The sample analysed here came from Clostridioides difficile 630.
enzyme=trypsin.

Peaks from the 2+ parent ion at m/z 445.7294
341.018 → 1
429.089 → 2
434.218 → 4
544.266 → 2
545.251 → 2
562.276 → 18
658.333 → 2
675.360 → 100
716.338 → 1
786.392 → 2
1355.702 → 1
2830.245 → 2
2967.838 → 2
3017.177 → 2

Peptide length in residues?
Peptide length = 7 residues.

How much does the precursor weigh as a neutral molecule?
889.444 Da, where the mass equals 2 times (m/z − 1.00728).

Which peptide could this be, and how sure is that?
SQIQMQR
Conf.: 0.99

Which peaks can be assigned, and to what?
434.218: y3; 562.276: y4; 675.360: y5; 716.338: b6; 544.266: y4-H2O; 545.251: y4-NH3; 658.333: y5-NH3; 786.392: y6-NH3

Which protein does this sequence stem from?
ABC-type transport system, ribose-specific extracellular solute-binding protein (rbsB, Q18D38), residues 177 to 183.

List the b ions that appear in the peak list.
b6.

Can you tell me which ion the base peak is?
m/z 675.360 represents y5, namely the last 5 residues (IQMQR), charge 1+.